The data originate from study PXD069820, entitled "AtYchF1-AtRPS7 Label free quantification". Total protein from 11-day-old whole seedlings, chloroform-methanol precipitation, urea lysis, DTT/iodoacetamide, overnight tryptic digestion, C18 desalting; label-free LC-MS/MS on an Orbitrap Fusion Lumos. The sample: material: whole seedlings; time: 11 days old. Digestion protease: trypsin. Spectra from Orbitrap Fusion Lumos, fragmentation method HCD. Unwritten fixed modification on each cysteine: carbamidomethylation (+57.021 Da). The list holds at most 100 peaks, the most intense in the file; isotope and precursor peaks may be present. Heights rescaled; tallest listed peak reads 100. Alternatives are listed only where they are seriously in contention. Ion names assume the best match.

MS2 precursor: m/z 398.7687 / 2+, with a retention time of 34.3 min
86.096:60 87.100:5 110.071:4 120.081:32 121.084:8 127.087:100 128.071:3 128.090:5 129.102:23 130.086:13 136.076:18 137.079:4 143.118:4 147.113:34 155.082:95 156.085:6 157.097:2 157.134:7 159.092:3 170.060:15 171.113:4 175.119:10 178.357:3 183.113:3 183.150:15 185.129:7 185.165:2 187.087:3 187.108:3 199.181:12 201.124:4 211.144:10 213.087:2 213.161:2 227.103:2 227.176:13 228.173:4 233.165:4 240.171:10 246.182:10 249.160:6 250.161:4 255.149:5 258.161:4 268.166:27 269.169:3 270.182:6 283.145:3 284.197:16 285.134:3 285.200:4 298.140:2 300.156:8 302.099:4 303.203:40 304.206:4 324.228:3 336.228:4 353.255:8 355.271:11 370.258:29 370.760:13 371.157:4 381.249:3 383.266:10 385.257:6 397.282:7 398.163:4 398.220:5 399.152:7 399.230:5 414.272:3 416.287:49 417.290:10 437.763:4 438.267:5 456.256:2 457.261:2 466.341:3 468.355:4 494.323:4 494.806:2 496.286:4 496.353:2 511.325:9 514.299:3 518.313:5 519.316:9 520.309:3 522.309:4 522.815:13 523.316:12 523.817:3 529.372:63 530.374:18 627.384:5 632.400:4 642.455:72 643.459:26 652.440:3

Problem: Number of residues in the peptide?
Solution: Residue count: 8.

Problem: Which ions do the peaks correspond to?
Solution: y(1)+ +K 147.113, y(2)+ +V 246.182, y(3)+ +G 303.203, y(4)+ +L 416.287, y(5)+ +L 529.372, y(6)+ +L 642.455, y(7)++ +P 370.258, b(2)+ +GP 155.082, b(3)+ +L 268.166, b(4)+ +L 381.249, y(1)-H2O+ 129.102, y(1)-NH3+ 130.086, a(2)+ 127.087, a(3)+ 240.171, a(4)+ 353.255, int LG-CO 143.118, int GV 157.097, int LG 171.113, int PL-CO 183.150, int LL-CO 199.181, int PL 211.144, int LL 227.176, int LGV 270.182, int LLG 284.197, int PLL 324.228, int LLGV 383.266, int LLLG 397.282, imm L/I 86.096, imm L/I M+1 87.100, a(2)+ M+1 128.090, b(2)+ M+1 156.085, b(3)+ M+1 269.169, int LLG M+1 285.200, y(3)+ M+1 304.206, y(7)++ M+1 370.760, y(4)+ M+1 417.290, y(5)+ M+1 530.374, y(6)+ M+1 643.459

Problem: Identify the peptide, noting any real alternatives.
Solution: GPLLLGVK
Match probability: 99%
Next best: none

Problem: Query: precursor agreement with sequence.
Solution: Theory gives m/z 398.7682; the error is then +1.3 ppm.

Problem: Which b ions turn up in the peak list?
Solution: b2, b3 and b4.

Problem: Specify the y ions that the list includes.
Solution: y1, y2, y3, y4, y5, y6 and y7.